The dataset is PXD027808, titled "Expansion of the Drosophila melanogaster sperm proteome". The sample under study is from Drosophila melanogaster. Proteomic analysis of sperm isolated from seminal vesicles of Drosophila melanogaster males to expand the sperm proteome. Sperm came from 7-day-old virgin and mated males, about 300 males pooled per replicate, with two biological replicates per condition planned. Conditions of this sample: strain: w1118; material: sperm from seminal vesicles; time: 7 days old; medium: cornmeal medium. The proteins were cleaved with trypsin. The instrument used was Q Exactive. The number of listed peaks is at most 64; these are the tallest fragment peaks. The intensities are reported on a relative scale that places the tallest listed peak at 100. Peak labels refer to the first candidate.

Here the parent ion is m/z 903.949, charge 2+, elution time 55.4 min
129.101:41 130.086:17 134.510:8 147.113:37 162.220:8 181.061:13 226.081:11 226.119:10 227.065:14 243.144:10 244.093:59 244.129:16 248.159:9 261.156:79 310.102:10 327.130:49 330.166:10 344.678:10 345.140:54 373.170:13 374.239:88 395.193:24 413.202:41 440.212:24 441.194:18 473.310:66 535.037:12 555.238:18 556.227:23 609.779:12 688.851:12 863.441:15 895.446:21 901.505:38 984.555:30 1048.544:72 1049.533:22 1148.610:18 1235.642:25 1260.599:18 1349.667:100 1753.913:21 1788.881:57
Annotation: [(147.113, "y1"), (261.156, "y2"), (374.239, "y3"), (473.310, "y4"), (901.505, "y8"), (1048.544, "y9"), (1349.667, "y12"), (244.093, "b2"), (345.140, "b3"), (129.101, "y1-H2O"), (130.086, "y1-NH3"), (243.144, "y2-H2O"), (244.129, "y2-NH3"), (226.081, "b2-H2O"), (227.065, "b2-NH3"), (327.130, "b3-H2O"), (440.212, "b4-H2O"), (441.194, "b4-NH3"), (555.238, "b5-H2O"), (556.227, "b5-NH3"), (330.166, "DTI internal")]
Proposed peptides: {"QDTIDSVM(ox)NTNVVLNK": "near certain"}
Share of listed intensity explained: 67%; Bond coverage: 9 of 15; Protein's organism: Drosophila melanogaster; Precursor neutral mass: 1805.883 Da; Order not fixed by the main ion series: Q1-D2, D5-V7, N9-V12